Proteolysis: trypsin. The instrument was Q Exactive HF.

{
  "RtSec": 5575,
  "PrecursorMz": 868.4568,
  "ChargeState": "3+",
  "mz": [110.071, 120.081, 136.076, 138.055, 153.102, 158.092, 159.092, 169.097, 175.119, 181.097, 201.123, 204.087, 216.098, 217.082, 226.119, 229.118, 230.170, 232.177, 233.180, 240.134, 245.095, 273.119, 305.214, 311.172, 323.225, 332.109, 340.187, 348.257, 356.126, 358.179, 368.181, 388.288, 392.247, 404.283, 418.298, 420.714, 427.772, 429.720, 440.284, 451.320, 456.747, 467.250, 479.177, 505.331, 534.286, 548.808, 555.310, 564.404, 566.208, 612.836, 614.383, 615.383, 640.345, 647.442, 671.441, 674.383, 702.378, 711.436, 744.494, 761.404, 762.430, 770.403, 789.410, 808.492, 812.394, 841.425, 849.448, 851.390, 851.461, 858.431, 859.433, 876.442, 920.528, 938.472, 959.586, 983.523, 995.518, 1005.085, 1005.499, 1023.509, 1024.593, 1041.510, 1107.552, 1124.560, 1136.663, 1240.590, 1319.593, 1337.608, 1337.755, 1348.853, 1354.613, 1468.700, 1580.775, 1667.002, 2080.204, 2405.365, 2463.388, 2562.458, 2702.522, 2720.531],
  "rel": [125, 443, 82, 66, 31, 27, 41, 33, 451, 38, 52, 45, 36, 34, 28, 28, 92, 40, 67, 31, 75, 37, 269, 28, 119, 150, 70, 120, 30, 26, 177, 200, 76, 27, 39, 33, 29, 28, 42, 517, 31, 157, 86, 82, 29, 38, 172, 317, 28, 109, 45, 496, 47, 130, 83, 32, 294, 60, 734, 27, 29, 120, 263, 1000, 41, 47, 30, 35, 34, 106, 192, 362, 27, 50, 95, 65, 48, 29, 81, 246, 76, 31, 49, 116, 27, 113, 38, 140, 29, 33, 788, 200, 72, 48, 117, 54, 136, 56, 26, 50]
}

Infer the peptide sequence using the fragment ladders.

A precursor at m/z 868.4568 with charge 3+ means a neutral mass of 2602.349 Da.

y-ion series, C-terminus onward, starting at 19.018 (water plus a proton):
y1 451.320: +432.302 = K(+304.21)
y2 564.404: +113.084 = L/I
y3 711.436: +147.032 = M(+15.99)
y4 808.492: +97.056 = P
y? 1136.663: +328.171 = a stretch of undetermined residues
What remains between the final y ion and the whole peptide (MH+)? 1466.69 = a stretch of undetermined residues

b series from the N-terminal end, starting value H+ (1.007):
b1 392.247: +391.240 = S with the terminal +304.21
b2 555.310: +163.063 = Y
b3 702.378: +147.068 = F
b4 789.410: +87.032 = S
b5 876.442: +87.032 = S
b6 1023.509: +147.067 = F
b7 1124.560: +101.051 = T
b9 1354.613: +230.053 = perhaps D + D
b11 1580.775: +226.162 = perhaps L/I + L/I

b 1354.613 plus y 1136.663 differs from the neutral mass plus two protons by 113.09 = L/I
b 1580.775 plus y 1136.663 differs from the neutral mass plus two protons by 113.07 = L/I
b 1580.775 plus y 808.492 differs from the neutral mass plus two protons by 215.10 = possibly N + T, or Q + S (order not shown)

Sequence with mass gaps: [+304.2071]-SYFSSFT<230.053>LL<215.10>PM[+15.9949]LK[+304.2071]. Mass does not tell L from I, so L stands for either.

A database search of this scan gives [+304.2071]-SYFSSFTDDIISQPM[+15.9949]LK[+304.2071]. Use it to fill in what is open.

230.053 = DD (calculated 230.054)
215.10 = SQ (calculated 215.091)
The peptide's calculated mass is 2602.349 Da.

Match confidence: confident
Assigned peaks: 808.492 y4+, 1354.613 b9+, 744.494 y4-CH4SO+, 451.320 y1+, 120.081 imm(F), 876.442 b5+, 564.404 y2+, 702.378 b3+, 305.214 intact tag, 789.410 b4+, 1023.509 b6+, 555.310 b2+, 332.109 internal TDD, 647.442 y3-CH4SO+, 1124.560 b7+, 858.431 b5-H2O+, 959.586 y6-CH4SO+, 479.177 internal FTDD, 136.076 imm(Y), 1005.499 b6-H2O+, 392.247 b1+, 245.095 internal PM[+15.9949], 1580.775 b11+, 711.436 y3+, 201.123 internal IS, 995.518 a6+, 216.098 internal SQ, 217.082 internal TD, 674.383 a3+, 226.119 internal QP, 229.118 internal DI, 1136.663 y7+, 358.179 internal PM[+15.9949]L